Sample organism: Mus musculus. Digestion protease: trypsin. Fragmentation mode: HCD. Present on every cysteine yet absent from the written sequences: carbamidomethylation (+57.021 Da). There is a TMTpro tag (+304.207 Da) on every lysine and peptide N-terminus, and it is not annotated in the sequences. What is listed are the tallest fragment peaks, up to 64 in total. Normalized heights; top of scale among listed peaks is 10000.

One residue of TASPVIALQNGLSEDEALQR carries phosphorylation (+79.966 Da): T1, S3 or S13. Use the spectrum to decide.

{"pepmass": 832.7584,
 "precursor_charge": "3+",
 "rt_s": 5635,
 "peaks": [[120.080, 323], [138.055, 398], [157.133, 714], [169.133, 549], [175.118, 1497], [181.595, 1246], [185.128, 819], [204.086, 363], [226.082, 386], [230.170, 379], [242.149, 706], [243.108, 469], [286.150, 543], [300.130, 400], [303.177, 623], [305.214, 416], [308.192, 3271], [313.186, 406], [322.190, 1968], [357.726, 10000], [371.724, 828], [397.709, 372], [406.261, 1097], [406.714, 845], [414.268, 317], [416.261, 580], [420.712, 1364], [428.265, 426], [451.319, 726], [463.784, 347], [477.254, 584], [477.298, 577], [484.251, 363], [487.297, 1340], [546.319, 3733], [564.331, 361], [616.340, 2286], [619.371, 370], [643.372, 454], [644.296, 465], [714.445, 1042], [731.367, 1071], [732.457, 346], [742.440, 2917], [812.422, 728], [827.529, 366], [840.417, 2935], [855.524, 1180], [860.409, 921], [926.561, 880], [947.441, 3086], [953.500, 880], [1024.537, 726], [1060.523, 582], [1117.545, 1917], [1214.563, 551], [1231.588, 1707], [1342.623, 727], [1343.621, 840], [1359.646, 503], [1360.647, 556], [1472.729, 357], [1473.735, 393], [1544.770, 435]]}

Checked against b(1) at 406.261 and b(2) at 477.298: S3 fits, no fit for T1. b(5) at 840.417, y(8) at 947.441 and y(10) at 1117.545 can be matched with the modification on S3, but not with it on S13. The peptide is TAS(ph)PVIALQNGLSEDEALQR; the site is S3.

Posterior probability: 99%
Assigned peaks:
m/z 157.133: internal-IA-CO
m/z 175.118: y(1)
m/z 185.128: internal-IA
m/z 242.149: internal-LQ
m/z 243.108: internal-QN
m/z 286.150: y(2)-NH3
m/z 300.130: internal-QNG
m/z 303.177: y(2)
m/z 305.214: tag ion
m/z 313.186: internal-ALQ
m/z 406.261: b(1)
m/z 416.261: y(3)
m/z 477.298: b(2)
m/z 487.297: y(4)
m/z 546.319: b(3)-H3PO4
m/z 616.340: y(5)
m/z 643.372: b(4)-H3PO4
m/z 644.296: b(3)
m/z 731.367: y(6)
m/z 742.440: b(5)-H3PO4
m/z 812.422: a(5)
m/z 840.417: b(5)
m/z 855.524: b(6)-H3PO4
m/z 860.409: y(7)
m/z 926.561: b(7)-H3PO4
m/z 947.441: y(8)
m/z 953.500: b(6)
m/z 1024.537: b(7)
m/z 1060.523: y(9)
m/z 1117.545: y(10)
m/z 1214.563: y(11)-NH3
m/z 1231.588: y(11)
m/z 1342.623: y(12)-NH3
m/z 1343.621: y(12)-NH3 13C
m/z 1359.646: y(12)
m/z 1360.647: y(12) 13C
m/z 1472.729: y(13)
m/z 1473.735: y(13) 13C